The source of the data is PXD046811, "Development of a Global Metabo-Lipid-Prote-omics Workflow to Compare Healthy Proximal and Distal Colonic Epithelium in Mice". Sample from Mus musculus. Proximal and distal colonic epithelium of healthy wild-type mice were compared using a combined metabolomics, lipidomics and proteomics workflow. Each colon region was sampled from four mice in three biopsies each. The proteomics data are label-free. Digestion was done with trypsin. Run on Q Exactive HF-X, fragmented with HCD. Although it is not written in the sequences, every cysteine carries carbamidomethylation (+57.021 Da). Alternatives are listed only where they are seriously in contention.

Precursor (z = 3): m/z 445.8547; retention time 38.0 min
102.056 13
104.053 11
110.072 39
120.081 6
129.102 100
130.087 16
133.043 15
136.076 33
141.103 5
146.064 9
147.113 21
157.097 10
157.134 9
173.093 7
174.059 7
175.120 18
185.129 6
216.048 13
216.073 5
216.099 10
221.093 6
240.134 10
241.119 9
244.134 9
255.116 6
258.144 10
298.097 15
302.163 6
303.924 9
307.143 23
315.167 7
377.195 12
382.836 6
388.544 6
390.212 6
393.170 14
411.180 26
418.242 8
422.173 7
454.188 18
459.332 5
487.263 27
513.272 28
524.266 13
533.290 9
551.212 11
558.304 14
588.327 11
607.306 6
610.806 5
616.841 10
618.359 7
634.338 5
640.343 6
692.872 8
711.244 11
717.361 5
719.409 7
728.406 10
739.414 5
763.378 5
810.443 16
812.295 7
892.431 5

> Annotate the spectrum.
* 102.056 = immonium E
* 110.072 = immonium H
* 129.102 = y(1)-18
* 130.087 = y(1)-17
* 133.043 = immonium C(cam)
* 147.113 = y(1)
* 298.097 = b(2)
* 307.143 = y(2)
* 393.170 = b(6)(2+)
* 411.180 = b(3)
* 422.173 = y(3)
* 454.188 = y(7)-18(2+)
* 524.266 = b(4)
* 551.212 = y(4)
* 607.306 = b(5)-18
* 711.244 = y(5)
* 812.295 = y(6)

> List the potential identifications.
HCLLTCEDCK
Confidence: 99%
Competing matches: -

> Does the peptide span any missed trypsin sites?
There are none.

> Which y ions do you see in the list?
y1, y2, y3, y4, y5 and y6.

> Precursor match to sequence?
Referenced to the computed m/z of 445.8545, the error is +0.4 ppm.